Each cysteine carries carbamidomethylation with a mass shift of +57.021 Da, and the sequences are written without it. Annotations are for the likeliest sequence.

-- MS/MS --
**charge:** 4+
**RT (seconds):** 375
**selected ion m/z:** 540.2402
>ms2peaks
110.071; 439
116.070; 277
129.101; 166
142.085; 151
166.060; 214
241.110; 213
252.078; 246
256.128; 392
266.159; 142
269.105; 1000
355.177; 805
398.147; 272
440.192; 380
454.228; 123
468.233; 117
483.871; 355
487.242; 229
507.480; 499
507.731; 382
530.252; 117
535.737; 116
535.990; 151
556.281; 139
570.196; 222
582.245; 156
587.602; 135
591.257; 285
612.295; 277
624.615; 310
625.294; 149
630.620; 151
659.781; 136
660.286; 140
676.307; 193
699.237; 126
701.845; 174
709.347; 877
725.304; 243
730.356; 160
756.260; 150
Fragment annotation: 116.070: y1 +P, 256.128: y3 +GT[Dehydrated], 612.295: y7, 709.347: y8 +P, 556.281: y11²⁺ +HHK, 701.845: y14²⁺ +PGH, 468.233: y14³⁺, 730.356: y15²⁺ +G, 487.242: y15³⁺, 530.252: y16³⁺ +E, 587.602: y18³⁺ +GD, 630.620: y19³⁺ +E, 676.307: y20³⁺ +H, 507.480: y20⁴⁺, 269.105: b2 +MH, 398.147: b3 +E, 570.196: b5 +GD, 699.237: b6 +E, 756.260: b7 +G, 725.304: b13²⁺, 483.871: b13³⁺, 241.110: a2, 535.737: prec-H2O⁴⁺, 535.990: prec-NH3⁴⁺, 266.159: HK internal, 454.228: PGLGE internal, 110.071: immonium H, 507.731: y20⁴⁺+i
Ranking:
1) MHEGDEGPGHHHKPGLGEGT[Dehydrated]P 0.45
2) MHEGDEGPGHHHKPGLGE[Dehydrated]GTP 0.40
3) another sequence or form 0.15
Precursor neutral mass: 2156.932 Da

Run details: Source species: Homo sapiens. Experimental condition: material: colon biopsy tissue; clinical group: severe ulcerative colitis; treatment: none (no infliximab history). Protein digestion was performed with trypsin. Mass spectrometer Orbitrap Exploris 480, fragmentation HCD.